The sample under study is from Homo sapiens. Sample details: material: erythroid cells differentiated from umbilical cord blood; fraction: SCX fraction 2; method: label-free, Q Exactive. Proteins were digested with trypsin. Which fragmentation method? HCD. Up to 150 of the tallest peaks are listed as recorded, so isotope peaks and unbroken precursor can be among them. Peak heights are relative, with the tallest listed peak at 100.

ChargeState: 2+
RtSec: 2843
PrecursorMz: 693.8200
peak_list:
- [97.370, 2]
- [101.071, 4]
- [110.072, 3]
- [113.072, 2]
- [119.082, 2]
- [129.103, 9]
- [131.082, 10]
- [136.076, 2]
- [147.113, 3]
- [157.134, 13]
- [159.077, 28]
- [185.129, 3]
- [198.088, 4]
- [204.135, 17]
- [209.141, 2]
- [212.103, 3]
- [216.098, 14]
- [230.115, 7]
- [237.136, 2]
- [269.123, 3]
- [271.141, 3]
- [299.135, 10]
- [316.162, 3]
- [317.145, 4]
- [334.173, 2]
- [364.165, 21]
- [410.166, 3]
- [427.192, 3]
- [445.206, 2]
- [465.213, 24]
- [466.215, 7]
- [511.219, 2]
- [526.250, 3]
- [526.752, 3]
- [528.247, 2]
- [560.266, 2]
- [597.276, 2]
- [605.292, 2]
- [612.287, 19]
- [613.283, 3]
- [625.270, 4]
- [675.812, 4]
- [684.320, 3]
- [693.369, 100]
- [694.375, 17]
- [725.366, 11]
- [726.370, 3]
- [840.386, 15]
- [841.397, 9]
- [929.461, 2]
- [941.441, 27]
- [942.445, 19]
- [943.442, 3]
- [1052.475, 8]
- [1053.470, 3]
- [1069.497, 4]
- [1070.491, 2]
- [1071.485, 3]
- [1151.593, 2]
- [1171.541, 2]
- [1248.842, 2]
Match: TGGTQTDLFTC[Carbamidomethyl]GK picked at isotope +1 - 0.90
Monoisotopic mass: 1384.6293 Da
Cleavages seen: 11 of 12
Identified fragments: 101.07 is imm Q | 129.10 is y1-H2O | 131.08 is a2 | 147.11 is y1 | 159.08 is b2 | 198.09 is b3-H2O | 204.14 is y2 | 212.10 is int. TQ-H2O | 216.10 is b3 | 230.12 is int. TQ | 299.14 is b4-H2O | 317.15 is b4 | 364.17 is y3 | 427.19 is b5-H2O | 445.21 is b5 | 465.21 is y4 | 466.22 is y4 isotope | 526.25 is y9-H2O++ | 526.75 is y9-H2O++ isotope | 528.25 is b6-H2O | 612.29 is y5 | 684.32 is prec-H2O++ | 725.37 is y6 | 726.37 is y6 isotope | 840.39 is y7 | 841.40 is y7 isotope | 941.44 is y8 | 942.45 is y8 isotope | 943.44 is y8 2nd isotope | 1052.48 is y9-NH3 | 1053.47 is y9-NH3 isotope | 1069.50 is y9